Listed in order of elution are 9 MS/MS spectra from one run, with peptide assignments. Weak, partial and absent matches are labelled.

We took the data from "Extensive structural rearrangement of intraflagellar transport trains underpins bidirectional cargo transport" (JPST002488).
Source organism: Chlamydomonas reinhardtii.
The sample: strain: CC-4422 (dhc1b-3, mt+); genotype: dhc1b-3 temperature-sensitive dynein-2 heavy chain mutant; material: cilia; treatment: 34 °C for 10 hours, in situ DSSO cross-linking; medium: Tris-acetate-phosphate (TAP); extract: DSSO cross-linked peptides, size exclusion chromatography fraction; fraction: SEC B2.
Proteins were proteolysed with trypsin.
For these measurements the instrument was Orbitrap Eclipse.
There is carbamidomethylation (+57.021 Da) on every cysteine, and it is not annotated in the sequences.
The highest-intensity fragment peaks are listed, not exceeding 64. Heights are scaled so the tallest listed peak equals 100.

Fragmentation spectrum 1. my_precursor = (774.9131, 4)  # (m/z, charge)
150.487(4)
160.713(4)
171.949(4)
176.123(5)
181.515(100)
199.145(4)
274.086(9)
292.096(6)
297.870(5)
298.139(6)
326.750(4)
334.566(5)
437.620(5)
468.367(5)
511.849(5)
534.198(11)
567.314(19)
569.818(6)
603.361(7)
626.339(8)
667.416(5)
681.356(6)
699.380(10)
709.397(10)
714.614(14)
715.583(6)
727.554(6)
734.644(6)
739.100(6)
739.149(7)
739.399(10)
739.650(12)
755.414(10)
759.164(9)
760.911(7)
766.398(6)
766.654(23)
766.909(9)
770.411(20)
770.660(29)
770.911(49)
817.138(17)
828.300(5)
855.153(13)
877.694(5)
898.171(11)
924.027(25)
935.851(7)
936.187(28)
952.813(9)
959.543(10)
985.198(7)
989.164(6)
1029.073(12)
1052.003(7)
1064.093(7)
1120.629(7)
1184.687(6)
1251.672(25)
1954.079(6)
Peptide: GSM(+15.99)NQNPLLAHAPLGTVKPVLFNNPPPEK (high)
Fragment ions: b3-H2O (274.09) | b3 (292.10) | b5 (534.20) | y5 (567.31) | internal-PLLAHA (603.36) | y11²⁺ (626.34) | y6 (681.36) | y20³⁺ (709.40) | prec-H2O⁴⁺ (770.41) | prec-NH3⁴⁺ (770.66) | prec-NH3⁴⁺ iso1 (770.91) | y23³⁺ (817.14) | y24³⁺ (855.15) | y17²⁺ (924.03) | y26³⁺ (935.85) | y18²⁺ (959.54) | y11 (1251.67)

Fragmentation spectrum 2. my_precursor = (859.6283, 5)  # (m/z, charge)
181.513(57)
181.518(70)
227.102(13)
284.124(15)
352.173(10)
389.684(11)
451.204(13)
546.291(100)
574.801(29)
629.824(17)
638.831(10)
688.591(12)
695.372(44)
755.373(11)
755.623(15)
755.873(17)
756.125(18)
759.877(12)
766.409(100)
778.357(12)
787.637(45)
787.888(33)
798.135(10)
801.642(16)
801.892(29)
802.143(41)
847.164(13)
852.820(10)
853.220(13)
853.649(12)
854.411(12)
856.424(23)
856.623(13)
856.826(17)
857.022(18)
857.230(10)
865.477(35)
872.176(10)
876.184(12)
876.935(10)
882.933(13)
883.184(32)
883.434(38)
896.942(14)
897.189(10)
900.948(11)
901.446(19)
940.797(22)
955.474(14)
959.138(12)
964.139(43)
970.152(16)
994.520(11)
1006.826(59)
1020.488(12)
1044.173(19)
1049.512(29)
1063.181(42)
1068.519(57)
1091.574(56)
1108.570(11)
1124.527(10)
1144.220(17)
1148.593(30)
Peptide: GGQHAQQAIEMYVARDEWAKVHELAAQQGPEVASNYALK (high)
Fragment ions: internal-PE (227.10) | internal-GPE (284.12) | b8²⁺ (389.68) | b5 (451.20) | y10²⁺ (546.29) | y11²⁺ (574.80) | y12-H2O²⁺ (629.82) | y12²⁺ (638.83) | y6 (695.37) | y7 (766.41) | b8 (778.36) | y8 (865.48) | b26³⁺ (964.14) | y9 (994.52) | b27³⁺ (1006.83) | b10 (1020.49) | b28³⁺ (1049.51) | b29³⁺ (1068.52) | y10 (1091.57) | y11 (1148.59)

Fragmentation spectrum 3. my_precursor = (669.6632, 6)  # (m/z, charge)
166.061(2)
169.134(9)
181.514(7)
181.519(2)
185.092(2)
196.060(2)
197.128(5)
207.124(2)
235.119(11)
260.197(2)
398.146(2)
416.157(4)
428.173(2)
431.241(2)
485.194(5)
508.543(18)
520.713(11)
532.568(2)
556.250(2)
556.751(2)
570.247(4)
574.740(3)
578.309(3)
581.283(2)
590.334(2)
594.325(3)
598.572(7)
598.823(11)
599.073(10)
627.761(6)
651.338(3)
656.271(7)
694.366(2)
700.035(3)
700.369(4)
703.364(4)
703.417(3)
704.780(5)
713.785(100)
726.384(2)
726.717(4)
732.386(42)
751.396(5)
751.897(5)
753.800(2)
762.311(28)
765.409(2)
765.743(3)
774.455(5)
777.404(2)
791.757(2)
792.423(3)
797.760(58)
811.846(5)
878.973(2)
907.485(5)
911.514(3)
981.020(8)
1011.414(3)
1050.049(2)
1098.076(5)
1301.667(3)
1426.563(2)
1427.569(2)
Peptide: DYHGSSAHNAVDGDPVPVPHFGAALTVDQFHALAMQLK (very high)
Fragment ions: internal-PV-CO (169.13) | internal-PV (197.13) | internal-PH-CO (207.12) | internal-PH (235.12) | y2 (260.20) | b3-H2O (398.15) | b3 (416.16) | b8²⁺ (428.17) | internal-PVPH (431.24) | b9²⁺ (485.19) | b15³⁺ (508.54) | b10²⁺ (520.71) | b11²⁺ (570.25) | internal-PVPHF (578.31) | internal-PHFGAA (581.28) | y5 (590.33) | b12²⁺ (627.76) | y11²⁺ (651.34) | b13²⁺ (656.27) | y19³⁺ (700.04) | y19³⁺ iso1 (700.37) | y6 (703.42) | b14-H2O²⁺ (704.78) | b14²⁺ (713.79) | y20³⁺ (732.39) | y13²⁺ (751.40) | y13²⁺ iso1 (751.90) | b15-NH3²⁺ (753.80) | b15²⁺ (762.31) | y21³⁺ (765.41) | y21³⁺ iso1 (765.74) | y7 (774.46) | y22³⁺ (797.76) | b16²⁺ (811.85) | y16²⁺ (878.97) | y17²⁺ (907.49) | y8 (911.51) | y18²⁺ (981.02) | y20²⁺ (1098.08) | y11 (1301.67) | b14 (1426.56) | b14 iso1 (1427.57)

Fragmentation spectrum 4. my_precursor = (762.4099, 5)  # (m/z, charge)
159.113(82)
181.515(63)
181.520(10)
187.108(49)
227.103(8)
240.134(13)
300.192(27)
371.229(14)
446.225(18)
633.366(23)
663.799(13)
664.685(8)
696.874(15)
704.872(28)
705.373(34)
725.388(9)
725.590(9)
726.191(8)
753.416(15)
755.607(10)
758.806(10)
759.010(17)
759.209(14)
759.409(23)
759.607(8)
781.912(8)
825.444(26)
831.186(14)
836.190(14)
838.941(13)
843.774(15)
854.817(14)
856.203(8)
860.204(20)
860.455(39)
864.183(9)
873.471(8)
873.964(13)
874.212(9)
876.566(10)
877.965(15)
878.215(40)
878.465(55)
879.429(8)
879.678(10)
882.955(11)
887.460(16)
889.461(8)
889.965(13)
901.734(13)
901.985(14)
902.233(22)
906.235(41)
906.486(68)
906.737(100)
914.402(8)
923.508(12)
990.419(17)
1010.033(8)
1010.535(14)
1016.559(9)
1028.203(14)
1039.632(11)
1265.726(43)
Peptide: SVLAVEKPVAGTQGMAHLAAVTM(+15.99)TYPEYSLLFLRK (high)
Fragment ions: a2 (159.11) | b2 (187.11) | b3 (300.19) | b4 (371.23) | y10²⁺ (633.37) | prec-H2O⁵⁺ (758.81) | prec-NH3⁵⁺ (759.01) | prec-NH3⁵⁺ iso1 (759.21) | prec-NH3⁵⁺ iso2 (759.41) | prec-NH3⁵⁺ iso3 (759.61) | b17²⁺ (838.94) | y7 (876.57) | y14²⁺ (889.46) | y14²⁺ iso1 (889.97) | y17²⁺ (1010.03) | y17²⁺ iso1 (1010.54) | y8 (1039.63) | y10 (1265.73)

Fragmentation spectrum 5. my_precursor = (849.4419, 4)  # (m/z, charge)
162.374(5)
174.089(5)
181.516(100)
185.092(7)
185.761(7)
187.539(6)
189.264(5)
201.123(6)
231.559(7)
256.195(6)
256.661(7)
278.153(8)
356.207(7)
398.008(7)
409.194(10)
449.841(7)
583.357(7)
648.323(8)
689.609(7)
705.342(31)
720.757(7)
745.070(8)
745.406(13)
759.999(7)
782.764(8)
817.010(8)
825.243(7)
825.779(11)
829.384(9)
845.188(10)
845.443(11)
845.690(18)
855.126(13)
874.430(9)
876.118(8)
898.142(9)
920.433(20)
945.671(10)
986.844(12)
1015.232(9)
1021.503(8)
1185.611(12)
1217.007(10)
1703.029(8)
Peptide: VEDALKGLKDDPELKPILEELESQGPAAMMK (low)
Fragment ions: a2 (201.12) | y2 (278.15) | y3 (409.19) | y6 (648.32) | y7 (705.34) | b20³⁺ (745.07) | b20³⁺ iso1 (745.41) | b21³⁺ (782.76) | b22³⁺ (825.78) | prec-NH3⁴⁺ (845.19) | prec-NH3⁴⁺ iso1 (845.44) | prec-NH3⁴⁺ iso2 (845.69) | y9 (920.43)

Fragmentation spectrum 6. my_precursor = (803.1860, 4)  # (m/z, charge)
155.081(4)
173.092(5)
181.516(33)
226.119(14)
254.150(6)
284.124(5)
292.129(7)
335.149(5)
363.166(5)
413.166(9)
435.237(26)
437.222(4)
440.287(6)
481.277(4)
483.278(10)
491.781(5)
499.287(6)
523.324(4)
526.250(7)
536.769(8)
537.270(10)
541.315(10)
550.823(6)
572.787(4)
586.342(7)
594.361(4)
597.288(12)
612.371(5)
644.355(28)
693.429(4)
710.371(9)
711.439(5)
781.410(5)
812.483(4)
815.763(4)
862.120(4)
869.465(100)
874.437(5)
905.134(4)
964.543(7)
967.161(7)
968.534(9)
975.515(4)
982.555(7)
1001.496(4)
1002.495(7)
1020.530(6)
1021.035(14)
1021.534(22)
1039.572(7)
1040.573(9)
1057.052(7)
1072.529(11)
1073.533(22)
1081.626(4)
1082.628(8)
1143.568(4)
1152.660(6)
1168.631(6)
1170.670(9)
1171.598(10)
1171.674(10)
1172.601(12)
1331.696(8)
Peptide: ATVGGLIVTSTVAPGEELALYQAVPQPLVCR (high)
Fragment ions: b2-H2O (155.08) | b2 (173.09) | internal-PQ (226.12) | b3-H2O (254.15) | internal-PGE (284.12) | internal-YQ (292.13) | y2 (335.15) | internal-YQA (363.17) | internal-PGEE (413.17) | y7²⁺ (435.24) | b6-H2O (481.28) | b6 (499.29) | internal-PGEEL (526.25) | b7-H2O (594.36) | internal-PGEELA (597.29) | b7 (612.37) | y5 (644.36) | b8-H2O (693.43) | b8 (711.44) | b9 (812.48) | y7 (869.47) | y8 (968.53) | b11-H2O (982.56) | y18²⁺ (1020.53) | y18²⁺ iso1 (1021.04) | y18²⁺ iso2 (1021.53) | y9 (1039.57) | y9 iso1 (1040.57) | b12-H2O (1081.63) | b13-H2O (1152.66) | b13 (1170.67) | b13 iso1 (1171.67)

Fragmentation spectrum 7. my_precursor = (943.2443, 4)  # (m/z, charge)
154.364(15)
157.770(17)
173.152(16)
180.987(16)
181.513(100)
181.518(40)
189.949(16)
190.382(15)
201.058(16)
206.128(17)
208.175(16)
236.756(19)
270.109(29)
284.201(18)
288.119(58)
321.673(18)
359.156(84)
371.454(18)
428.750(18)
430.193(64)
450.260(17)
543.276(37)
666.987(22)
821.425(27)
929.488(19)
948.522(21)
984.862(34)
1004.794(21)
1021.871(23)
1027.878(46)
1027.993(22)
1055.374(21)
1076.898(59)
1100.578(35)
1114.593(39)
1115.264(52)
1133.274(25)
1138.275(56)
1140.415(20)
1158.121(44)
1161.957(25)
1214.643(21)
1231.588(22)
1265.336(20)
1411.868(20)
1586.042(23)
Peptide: (+42.01)-SSAAALFEPLRSWLSSESLQSFVSQHTHSIIALK (low)
Fragment ions: b3-H2O (270.11) | b3 (288.12) | b4 (359.16) | b5 (430.19) | b6 (543.28) | b15-NH3²⁺ (821.43) | y17²⁺ (948.52)

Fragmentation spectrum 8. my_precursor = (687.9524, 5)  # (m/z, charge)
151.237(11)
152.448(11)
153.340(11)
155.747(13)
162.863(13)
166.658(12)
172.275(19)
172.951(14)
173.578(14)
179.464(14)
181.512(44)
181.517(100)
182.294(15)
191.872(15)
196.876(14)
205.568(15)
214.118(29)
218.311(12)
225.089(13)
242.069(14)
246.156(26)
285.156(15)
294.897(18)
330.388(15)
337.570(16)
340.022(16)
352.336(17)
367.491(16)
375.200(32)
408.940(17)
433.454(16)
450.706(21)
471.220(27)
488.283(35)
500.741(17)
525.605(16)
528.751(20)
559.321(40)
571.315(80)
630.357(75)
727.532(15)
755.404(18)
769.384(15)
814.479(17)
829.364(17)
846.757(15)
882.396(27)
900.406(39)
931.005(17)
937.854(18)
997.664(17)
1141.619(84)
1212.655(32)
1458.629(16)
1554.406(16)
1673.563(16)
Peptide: AAAADAATADAVGAGVDAGAAVAAAATAAPTEALAALEAR (high)
Fragment ions: b3 (214.12) | y2 (246.16) | b4 (285.16) | y3 (375.20) | b6 (471.22) | y4 (488.28) | y5 (559.32) | y11²⁺ (571.32) | y6 (630.36) | y16-NH3²⁺ (755.40) | y8 (814.48) | b10 (829.36) | b11-H2O (882.40) | b11 (900.41) | y11 (1141.62) | y12 (1212.66)

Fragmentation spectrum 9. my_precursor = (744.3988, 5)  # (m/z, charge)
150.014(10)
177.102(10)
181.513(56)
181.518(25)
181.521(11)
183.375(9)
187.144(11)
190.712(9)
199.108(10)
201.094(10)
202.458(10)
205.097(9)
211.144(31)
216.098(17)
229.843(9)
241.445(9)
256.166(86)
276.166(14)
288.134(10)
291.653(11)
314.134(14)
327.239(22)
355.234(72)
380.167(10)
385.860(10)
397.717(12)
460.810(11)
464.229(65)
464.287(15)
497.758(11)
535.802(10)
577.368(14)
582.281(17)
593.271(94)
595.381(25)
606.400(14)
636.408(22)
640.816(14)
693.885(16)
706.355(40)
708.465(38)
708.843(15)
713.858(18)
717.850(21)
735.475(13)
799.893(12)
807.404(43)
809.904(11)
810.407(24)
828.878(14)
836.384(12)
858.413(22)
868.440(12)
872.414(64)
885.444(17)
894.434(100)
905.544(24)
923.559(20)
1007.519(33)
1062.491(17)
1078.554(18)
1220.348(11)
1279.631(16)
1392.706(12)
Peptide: AAIVPALVTLLSQPTDPAFTLTAFSNALSTLEGMTR (high)
Fragment ions: internal-PT (199.11) | internal-SQ (216.10) | b3 (256.17) | y2 (276.17) | y5-H2O²⁺ (288.13) | internal-PTD (314.13) | a4 (327.24) | b4 (355.23) | y4 (464.23) | y5 (593.27) | internal-PALVTL (595.38) | b7 (636.41) | y6 (706.36) | y13²⁺ (713.86) | b8 (735.48) | y15²⁺ (799.89) | y7 (807.40) | y8 (894.43) | y9 (1007.52) | y10 (1078.55) | y12 (1279.63)